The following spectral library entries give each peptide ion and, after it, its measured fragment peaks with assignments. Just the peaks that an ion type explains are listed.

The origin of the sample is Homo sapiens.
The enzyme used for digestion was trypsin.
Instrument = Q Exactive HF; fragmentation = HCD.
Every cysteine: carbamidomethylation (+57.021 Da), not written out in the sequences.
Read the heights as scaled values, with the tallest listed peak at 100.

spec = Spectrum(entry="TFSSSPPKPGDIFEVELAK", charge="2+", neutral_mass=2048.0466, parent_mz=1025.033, masses=np.array([147.11, 218.15, 221.13, 249.12, 323.21, 331.23, 460.28, 664.38, 745.86, 770.42, 901.48, 929.47, 948.54, 1016.02, 1101.53, 1217.65, 1361.68, 1442.80, 1490.73, 1539.84, 1718.85]), heights=np.array([21.5, 20.7, 15.8, 12.6, 43.8, 16.3, 10.8, 14.2, 13.4, 100.0, 11.7, 10.2, 10.4, 12.3, 12.9, 56.9, 10.3, 27.0, 13.1, 46.0, 12.0]), ann=["y1", "y2", "a2", "b2", "int(PPK)", "y3", "y4", "y12-H2O++", "b14++", "y14++", "a9", "b9", "y8", "parent-H2O++", "b11", "y11", "b13", "y13", "b14", "y14", "b16"])
Match probability: 0.99